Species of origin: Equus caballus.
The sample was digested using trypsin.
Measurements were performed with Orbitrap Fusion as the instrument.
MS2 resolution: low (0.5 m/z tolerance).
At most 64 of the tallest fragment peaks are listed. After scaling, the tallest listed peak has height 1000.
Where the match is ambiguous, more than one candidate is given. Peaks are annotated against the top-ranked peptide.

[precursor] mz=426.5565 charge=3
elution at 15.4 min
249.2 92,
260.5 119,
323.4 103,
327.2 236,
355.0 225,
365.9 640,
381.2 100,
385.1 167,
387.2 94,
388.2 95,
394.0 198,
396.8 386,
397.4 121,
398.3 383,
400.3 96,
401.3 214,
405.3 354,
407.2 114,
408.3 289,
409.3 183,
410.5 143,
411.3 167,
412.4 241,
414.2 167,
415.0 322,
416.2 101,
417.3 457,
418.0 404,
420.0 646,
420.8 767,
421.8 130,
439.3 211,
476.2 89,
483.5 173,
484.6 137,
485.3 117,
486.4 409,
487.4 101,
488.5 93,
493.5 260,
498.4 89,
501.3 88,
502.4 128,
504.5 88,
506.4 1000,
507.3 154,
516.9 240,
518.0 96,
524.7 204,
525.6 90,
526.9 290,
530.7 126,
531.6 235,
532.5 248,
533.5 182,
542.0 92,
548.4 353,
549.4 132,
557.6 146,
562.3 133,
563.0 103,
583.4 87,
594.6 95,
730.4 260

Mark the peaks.
486.4 [y_4] | 730.4 [y_6] | 365.9 [y_6^2+] | 439.3 [y_7^2+] | 401.3 [b_4] | 548.4 [b_5] | 323.4 [b_6^2+] | 396.8 [b_7^2+] | 420.8 [precursor-H2O^3+] | 487.4 [y_4 M+1] | 549.4 [b_5 M+1]

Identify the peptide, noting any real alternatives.
KSGQFPM[Oxidation]PELK, almost certain, 98%

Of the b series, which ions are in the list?
b4, b5, b6 and b7.

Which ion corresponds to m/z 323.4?
The m/z 323.4 peak is b_6^2+, meaning the first 6 residues (KSGQFP), charge 2+.

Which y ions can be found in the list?
y4, y6 and y7.

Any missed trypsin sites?
Missed sites: 1, after K1.